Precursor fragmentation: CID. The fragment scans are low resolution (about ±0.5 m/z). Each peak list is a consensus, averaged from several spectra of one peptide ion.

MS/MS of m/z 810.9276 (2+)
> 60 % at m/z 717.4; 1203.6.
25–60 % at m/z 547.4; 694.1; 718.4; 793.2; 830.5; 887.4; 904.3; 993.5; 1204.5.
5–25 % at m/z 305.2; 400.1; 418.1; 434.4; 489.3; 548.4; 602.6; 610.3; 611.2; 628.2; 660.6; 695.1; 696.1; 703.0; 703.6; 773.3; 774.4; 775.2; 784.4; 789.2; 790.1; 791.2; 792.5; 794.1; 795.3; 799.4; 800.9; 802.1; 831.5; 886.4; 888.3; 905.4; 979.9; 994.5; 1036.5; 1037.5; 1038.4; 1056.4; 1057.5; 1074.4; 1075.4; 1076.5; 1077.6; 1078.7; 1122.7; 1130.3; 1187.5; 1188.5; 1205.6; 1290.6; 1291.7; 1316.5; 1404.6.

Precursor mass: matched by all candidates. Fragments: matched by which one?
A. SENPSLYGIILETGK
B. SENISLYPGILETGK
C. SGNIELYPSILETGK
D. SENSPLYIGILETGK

D - SENSPLYIGILETGK.

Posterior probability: 99%
Matched peaks: 305.2 -> y3, 400.1 -> b4-H2O, 418.1 -> b4, 434.4 -> y4, 547.4 -> y5, 548.4 -> y5 iso1, 602.6 -> y11^2, 610.3 -> b6-H2O, 628.2 -> b6, 703.0 -> y13^2, 717.4 -> y7, 718.4 -> y7 iso1, 773.3 -> b7-H2O, 774.4 -> b7-NH3, 791.2 -> b7, 802.1 -> p-H2O^2, 830.5 -> y8, 831.5 -> y8 iso1, 886.4 -> b8-H2O, 887.4 -> b8-NH3, 888.3 -> b8-NH3 iso1, 904.3 -> b8, 905.4 -> b8 iso1, 993.5 -> y9, 994.5 -> y9 iso1, 1056.4 -> b10-H2O, 1057.5 -> b10-NH3, 1074.4 -> b10, 1075.4 -> b10 iso1, 1187.5 -> b11, 1188.5 -> b11 iso1, 1203.6 -> y11, 1204.5 -> y11 iso1, 1290.6 -> y12, 1291.7 -> y12 iso1, 1316.5 -> b12, 1404.6 -> y13